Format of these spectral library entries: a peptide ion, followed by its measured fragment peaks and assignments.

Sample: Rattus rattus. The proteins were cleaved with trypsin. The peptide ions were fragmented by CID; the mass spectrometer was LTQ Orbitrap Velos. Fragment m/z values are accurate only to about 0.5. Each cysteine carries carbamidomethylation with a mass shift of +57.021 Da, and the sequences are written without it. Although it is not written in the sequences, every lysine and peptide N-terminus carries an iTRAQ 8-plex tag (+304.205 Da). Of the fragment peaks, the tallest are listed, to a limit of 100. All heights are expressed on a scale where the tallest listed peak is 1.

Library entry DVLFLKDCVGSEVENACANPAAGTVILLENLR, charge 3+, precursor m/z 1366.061
"402.4","0.15" <y3>
"420.3","0.53" <b1>
"519.3","0.27" <b2>
"531.3","0.19" <y4>
"632.4","0.44" <b3>
"633.5","0.14" <b3 M+1>
"644.5","0.21" <y5>
"757.6","0.43" <y6>
"779.6","0.36" <b4>
"780.6","0.21" <b4 M+1>
"800.7","0.26" <b8++>
"836.8","0.14"
"870.6","0.53" <y7>
"871.7","0.21" <y7 M+1>
"892.7","0.26"
"969.7","0.17" <y8>
"970.8","0.13" <y8 M+1>
"973.1","0.14"
"977.8","0.17"
"986.8","0.16" <b12++>
"987.8","0.18"
"1036.7","0.18"
"1070.9","0.22"
"1100.6","0.25" <b14++>
"1101.3","0.50"
"1127.7","1.00" <y10>
"1128.7","0.74" <y10 M+1>
"1129.8","0.16"
"1148.7","0.15"
"1157.7","0.42" <b15++>
"1184.7","0.16"
"1193.5","0.41" <y30+++ or b16++>
"1194.3","0.21"
"1198.7","0.46" <y11>
"1199.8","0.29"
"1200.8","0.23"
"1227.8","0.18"
"1259.2","0.15"
"1263.7","0.13"
"1269.8","0.28" <y12>
"1273.1","0.19" <b17++>
"1274.2","0.21"
"1299.5","0.15"
"1304.8","0.13"
"1308.7","0.32" <b18++>
"1323.9","0.19"
"1324.8","0.23" <b6>
"1325.9","0.26"
"1336.0","0.18"
"1368.9","0.23"
"1415.0","0.13"
"1439.8","0.40" <b7>
"1440.8","0.35" <b7 M+1>
"1442.0","0.30"
"1450.2","0.27"
"1480.8","0.71" <y14>
"1482.0","0.70" <y14 M+1>
"1483.0","0.13"
"1485.7","0.21" <b22++>
"1509.0","0.15"
"1514.5","0.16"
"1551.9","0.39" <y15>
"1552.9","0.54"
"1596.8","0.16"
"1599.9","0.27" <b8>
"1603.4","0.45"
"1604.6","0.28"
"1614.2","0.16"
"1651.0","0.20"
"1660.7","0.16"
"1661.6","0.14"
"1670.8","0.24"
"1671.8","0.34"
"1677.0","0.24"
"1694.9","0.22" <y16-NH3>
"1699.0","0.29" <b9>
"1700.0","0.26" <b9 M+1>
"1700.9","0.18"
"1712.0","0.84" <y16>
"1712.9","0.76" <y16 M+1>
"1713.9","0.33"
"1727.4","0.20" <b27++>
"1755.9","0.19" <b10>
"1774.7","0.14" <b28-H2O++>
"1783.1","0.27" <y17>
"1784.1","0.40"
"1785.1","0.19"
"1790.0","0.19"
"1790.6","0.13"
"1839.6","0.21"
"1840.3","0.18"
"1841.2","0.16"
"1880.3","0.14"
"1896.7","0.55"
"1897.7","0.75"
"1898.7","0.13"
"1930.4","0.14"
"1969.1","0.13"
"1972.1","0.19" <b12>
"1976.0","0.15"
Confidence: firm, 99%